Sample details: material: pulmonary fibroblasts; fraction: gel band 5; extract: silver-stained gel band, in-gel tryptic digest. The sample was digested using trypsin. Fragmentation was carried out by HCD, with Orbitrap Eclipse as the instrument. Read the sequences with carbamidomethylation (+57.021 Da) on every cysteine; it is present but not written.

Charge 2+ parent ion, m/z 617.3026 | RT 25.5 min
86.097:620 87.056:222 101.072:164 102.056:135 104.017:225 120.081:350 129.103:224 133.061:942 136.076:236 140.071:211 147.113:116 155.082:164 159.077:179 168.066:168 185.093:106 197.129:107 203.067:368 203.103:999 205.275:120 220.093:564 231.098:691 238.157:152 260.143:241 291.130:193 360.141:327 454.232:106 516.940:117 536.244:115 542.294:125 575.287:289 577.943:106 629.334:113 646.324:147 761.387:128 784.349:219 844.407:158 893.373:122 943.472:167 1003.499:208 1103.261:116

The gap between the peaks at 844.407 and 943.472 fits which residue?
The observed gap, 99.065, agrees with the residue mass of valine (V), 99.068.

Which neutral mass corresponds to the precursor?
Neutral mass = 2 × (m/z − 1.00728) = 1232.591 Da.

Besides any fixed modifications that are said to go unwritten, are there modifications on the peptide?
No, there is none to report.

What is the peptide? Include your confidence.
TEELNKEVASN (prob. 99%)

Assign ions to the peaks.
  86.097 Imm-L/I
  87.056 Imm-N
  102.056 Imm-E
  133.061 y1
  159.077 internal AS
  203.067 y2-NH3
  203.103 a2
  220.093 y2
  231.098 b2
  291.130 y3
  360.141 b3
  761.387 y7
  844.407 b7
  943.472 b8
  1003.499 y9

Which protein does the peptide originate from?
Keratin, type I cytoskeletal 15 (KRT15, P19012), residues 301 to 311; number of other genes with the same peptide: 1.

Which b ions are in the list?
b2, b3, b7 and b8.